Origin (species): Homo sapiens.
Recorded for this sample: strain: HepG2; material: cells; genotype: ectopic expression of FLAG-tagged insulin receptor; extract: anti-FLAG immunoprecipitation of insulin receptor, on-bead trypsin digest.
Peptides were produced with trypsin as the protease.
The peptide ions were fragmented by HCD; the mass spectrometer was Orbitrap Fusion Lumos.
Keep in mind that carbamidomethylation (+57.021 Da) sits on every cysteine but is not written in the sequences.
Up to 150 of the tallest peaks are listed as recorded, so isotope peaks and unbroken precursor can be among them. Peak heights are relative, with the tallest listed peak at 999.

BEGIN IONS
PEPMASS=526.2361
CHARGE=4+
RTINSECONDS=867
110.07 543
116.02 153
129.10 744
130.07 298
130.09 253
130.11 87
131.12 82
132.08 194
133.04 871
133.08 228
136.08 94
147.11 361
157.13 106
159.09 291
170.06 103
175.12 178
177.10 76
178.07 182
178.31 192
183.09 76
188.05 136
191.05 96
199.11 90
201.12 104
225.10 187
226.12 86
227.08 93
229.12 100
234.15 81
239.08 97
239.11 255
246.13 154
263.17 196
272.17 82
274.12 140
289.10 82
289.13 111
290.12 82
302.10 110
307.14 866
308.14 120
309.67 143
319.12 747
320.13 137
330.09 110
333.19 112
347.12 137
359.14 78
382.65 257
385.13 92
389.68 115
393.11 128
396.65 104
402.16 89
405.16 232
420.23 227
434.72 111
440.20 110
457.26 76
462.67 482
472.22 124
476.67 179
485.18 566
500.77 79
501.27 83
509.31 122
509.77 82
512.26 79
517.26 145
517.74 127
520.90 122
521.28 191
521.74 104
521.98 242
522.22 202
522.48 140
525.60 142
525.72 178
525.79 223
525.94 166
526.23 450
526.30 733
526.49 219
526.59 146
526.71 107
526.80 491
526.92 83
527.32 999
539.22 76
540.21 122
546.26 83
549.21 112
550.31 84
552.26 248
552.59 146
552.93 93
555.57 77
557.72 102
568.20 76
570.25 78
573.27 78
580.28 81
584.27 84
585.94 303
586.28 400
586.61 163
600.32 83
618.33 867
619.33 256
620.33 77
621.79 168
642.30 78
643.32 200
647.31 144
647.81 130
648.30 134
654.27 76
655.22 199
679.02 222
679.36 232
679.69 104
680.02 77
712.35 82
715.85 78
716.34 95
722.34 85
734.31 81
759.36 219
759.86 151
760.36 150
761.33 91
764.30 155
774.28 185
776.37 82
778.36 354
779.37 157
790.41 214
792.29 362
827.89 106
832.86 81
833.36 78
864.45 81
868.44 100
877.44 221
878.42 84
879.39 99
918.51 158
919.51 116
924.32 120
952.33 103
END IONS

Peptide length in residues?
Length: 16 residues.

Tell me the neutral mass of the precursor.
(m/z − 1.00728) × 4 = 2100.915 Da.

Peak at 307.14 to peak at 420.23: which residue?
The gap equals 113.09 and corresponds to leucine or isoleucine (L/I), which has a residue mass of 113.08.

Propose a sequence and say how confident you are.
1. CWTHSHCQKVCPTICK - confident

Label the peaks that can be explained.
147.11 -> y1, 307.14 -> y2, 420.23 -> y3, 521.28 -> y4, 618.33 -> y5, 309.67 -> y5(2+), 778.36 -> y6, 389.68 -> y6(2+), 877.44 -> y7, 647.31 -> y10(2+), 715.85 -> y11(2+), 759.36 -> y12(2+), 827.89 -> y13(2+), 552.26 -> y13(3+), 878.42 -> y14(2+), 585.94 -> y14(3+), 347.12 -> b2, 405.16 -> b6(2+), 485.18 -> b7(2+), 549.21 -> b8(2+), 129.10 -> y1-18, 130.09 -> y1-17, 289.13 -> y2-18, 290.12 -> y2-17, 600.32 -> y5-18, 761.33 -> y6-17, 540.21 -> b8-18(2+), 654.27 -> b10-17(2+), 832.86 -> b13-18(2+), 133.04 -> a1, 319.12 -> a2, 521.74 -> precursor-18(4+), 521.98 -> precursor-17(4+), 526.23 -> precursor(4+), 199.11 -> int. PT, 225.10 -> int. HS, 239.11 -> int. TH, 246.13 -> int. IC-28, 274.12 -> int. IC, 289.10 -> int. CQ, 359.14 -> int. CPT, 385.13 -> int. SHC, 472.22 -> int. CPTI, 110.07 -> imm. H, 159.09 -> imm. W, 130.11 -> y1-18 isotope, 308.14 -> y2 isotope, 320.13 -> a2 isotope, 526.49 -> precursor(4+) isotope, 552.59 -> y13(3+) isotope, 552.93 -> y13(3+) 2nd isotope, 586.28 -> y14(3+) isotope, 586.61 -> y14(3+) 2nd isotope, 619.33 -> y5 isotope, 620.33 -> y5 2nd isotope, 647.81 -> y10(2+) isotope, 759.86 -> y12(2+) isotope, 760.36 -> y12(2+) 2nd isotope, 779.37 -> y6 isotope, 833.36 -> b13-18(2+) isotope